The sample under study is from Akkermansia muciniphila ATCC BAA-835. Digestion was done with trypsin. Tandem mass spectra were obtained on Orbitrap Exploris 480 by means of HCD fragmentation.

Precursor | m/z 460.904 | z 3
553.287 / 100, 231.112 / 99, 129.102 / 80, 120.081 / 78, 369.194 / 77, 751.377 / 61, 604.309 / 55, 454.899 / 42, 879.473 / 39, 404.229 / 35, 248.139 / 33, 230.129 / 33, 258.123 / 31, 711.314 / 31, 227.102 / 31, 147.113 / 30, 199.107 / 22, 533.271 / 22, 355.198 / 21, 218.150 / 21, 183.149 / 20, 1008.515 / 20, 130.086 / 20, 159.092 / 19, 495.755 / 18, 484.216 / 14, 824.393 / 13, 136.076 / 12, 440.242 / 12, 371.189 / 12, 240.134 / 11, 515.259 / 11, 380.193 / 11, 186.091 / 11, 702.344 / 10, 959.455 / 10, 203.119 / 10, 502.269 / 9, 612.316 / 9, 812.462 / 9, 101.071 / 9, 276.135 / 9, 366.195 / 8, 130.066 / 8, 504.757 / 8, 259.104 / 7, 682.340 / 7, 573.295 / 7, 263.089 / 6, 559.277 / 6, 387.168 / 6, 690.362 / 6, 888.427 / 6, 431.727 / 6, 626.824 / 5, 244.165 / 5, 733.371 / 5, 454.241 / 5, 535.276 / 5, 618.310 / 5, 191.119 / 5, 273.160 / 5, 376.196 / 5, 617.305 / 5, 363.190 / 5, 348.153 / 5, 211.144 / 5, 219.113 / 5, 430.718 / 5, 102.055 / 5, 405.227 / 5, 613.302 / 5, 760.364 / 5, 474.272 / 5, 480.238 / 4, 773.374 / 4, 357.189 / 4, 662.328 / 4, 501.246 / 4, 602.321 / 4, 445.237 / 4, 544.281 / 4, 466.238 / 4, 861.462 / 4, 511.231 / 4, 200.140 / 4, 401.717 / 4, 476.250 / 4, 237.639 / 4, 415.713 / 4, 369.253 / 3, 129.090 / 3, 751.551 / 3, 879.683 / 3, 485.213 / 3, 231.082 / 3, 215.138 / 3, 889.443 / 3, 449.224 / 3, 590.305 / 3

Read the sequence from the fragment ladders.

With a charge of 3+, the precursor at m/z 460.904 amounts to 1379.690 Da as a neutral molecule.

y ladder, starting at 19.018 for water plus a proton, read from the C-terminus:
y1 147.113: +128.095 = K
y2 218.150: +71.037 = A
y3 404.229: +186.079 = W
y4 533.271: +129.042 = E
y5 604.309: +71.038 = A
y6 751.377: +147.068 = F
y7 879.473: +128.096 = K
y8 1008.515: +129.042 = E
Last y ion to whole peptide (MH+): 372.18 = a gap, left open

So far the sequence reads <372.18>EKFAEWAK, with masses in place of the unread parts.

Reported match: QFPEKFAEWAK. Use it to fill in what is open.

QFP accounts for the 372.18 gap (calc. 372.180).
The peptide's calculated mass is 1379.687 Da.

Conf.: 0.99
Matched peaks:
| m/z | ion |
|---|---|
| 101.071 | a1+ |
| 102.055 | imm. E |
| 120.081 | imm. F |
| 129.102 | y1-H2O+ |
| 130.086 | y1-NH3+ |
| 147.113 | y1+ |
| 159.092 | imm. W |
| 191.119 | internal FA-CO |
| 199.107 | internal PE-CO |
| 200.140 | y2-H2O+ |
| 218.150 | y2+ |
| 219.113 | internal FA |
| 227.102 | internal PE |
| 248.139 | a2+ |
| 258.123 | b2-H2O+ |
| 276.135 | b2+ |
| 348.153 | internal FAE |
| 355.198 | internal PEK |
| 369.194 | y9+++ |
| 376.196 | y6++ |
| 380.193 | b6-H2O++ |
| 387.168 | internal AEW |
| 404.229 | y3+ |
| 415.713 | b7-H2O++ |
| 431.727 | y7-NH3++ |
| 440.242 | y7++ |
| 454.899 | parent-H2O+++ |
| 476.250 | internal EKFA |
| 480.238 | b8-H2O++ |
| 484.216 | b4-H2O+ |
| 495.755 | y8-H2O++ |
| 502.269 | internal FPEK |
| 504.757 | y8++ |
| 515.259 | y4-H2O+ |
| 533.271 | y4+ |
| 544.281 | y9-H2O++ |
| 553.287 | y9++ |
| 604.309 | y5+ |
| 612.316 | b5-H2O+ |
| 613.302 | b5-NH3+ |
| 618.310 | y10-NH3++ |
| 626.824 | y10++ |
| 702.344 | internal PEKFAE |
| 733.371 | y6-H2O+ |
| 751.377 | y6+ |
| 760.364 | b6-NH3+ |
| 861.462 | y7-H2O+ |
| 879.473 | y7+ |
| 959.455 | b8-H2O+ |
| 1008.515 | y8+ |